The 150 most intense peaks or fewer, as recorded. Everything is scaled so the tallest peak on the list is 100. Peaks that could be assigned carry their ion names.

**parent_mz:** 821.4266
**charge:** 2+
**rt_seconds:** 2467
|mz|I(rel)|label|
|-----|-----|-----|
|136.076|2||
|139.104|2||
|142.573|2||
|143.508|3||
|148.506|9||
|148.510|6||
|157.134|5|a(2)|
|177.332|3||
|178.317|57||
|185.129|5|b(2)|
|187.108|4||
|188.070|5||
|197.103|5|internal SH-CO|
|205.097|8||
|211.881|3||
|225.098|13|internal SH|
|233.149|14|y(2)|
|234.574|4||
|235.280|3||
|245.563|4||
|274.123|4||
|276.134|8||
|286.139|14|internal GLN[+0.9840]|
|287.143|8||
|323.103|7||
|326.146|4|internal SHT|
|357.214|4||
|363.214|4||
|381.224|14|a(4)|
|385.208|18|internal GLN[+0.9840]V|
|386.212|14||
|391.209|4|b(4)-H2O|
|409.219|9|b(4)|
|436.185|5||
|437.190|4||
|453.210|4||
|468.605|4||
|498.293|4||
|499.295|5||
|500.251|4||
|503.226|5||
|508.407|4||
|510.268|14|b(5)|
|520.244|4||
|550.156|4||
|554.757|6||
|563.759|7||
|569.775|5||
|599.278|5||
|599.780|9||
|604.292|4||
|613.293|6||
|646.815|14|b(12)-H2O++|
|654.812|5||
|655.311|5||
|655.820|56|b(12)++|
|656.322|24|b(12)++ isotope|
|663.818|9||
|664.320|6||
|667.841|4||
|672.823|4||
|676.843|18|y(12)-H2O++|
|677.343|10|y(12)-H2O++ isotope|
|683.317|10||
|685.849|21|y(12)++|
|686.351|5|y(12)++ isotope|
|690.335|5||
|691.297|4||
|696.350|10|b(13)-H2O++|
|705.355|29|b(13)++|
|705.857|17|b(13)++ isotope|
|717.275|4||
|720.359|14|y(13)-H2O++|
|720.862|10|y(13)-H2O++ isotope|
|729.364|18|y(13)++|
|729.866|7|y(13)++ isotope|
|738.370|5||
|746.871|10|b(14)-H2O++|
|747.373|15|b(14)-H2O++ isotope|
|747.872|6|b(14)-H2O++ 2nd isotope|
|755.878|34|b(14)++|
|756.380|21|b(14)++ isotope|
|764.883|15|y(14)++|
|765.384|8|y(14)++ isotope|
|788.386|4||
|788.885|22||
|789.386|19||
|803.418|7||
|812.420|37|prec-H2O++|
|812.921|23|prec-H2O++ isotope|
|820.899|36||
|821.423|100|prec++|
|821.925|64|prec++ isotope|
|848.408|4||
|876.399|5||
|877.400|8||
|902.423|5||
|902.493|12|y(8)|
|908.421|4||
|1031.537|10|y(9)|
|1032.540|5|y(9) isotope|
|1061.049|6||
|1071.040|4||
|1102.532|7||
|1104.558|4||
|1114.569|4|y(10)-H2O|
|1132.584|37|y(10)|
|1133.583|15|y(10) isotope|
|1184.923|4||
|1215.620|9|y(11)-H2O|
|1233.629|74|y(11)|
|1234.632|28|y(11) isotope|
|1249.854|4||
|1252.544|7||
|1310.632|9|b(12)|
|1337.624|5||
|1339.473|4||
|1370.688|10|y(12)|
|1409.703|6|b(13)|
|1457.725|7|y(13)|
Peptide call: IASHTTEERGLN[+0.9840]VTL
Posterior probability: 0.95
Next best: none found
Monoisotopic mass: 1640.8370 Da
Explained intensity: 66%
Neutral mass: 1640.839 Da
Residues the ladder does not order: E8-N12

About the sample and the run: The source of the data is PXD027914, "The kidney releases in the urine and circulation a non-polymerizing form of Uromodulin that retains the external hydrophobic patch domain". Material from Homo sapiens was analysed. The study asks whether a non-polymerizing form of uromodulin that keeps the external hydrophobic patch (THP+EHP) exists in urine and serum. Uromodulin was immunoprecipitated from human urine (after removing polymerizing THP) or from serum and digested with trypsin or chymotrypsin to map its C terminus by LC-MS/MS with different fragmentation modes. Recorded for this sample: method: Orbitrap Fusion Lumos, chymotrypsin digest, EThcD. Cleavage enzyme: chymotrypsin. These are HCD spectra.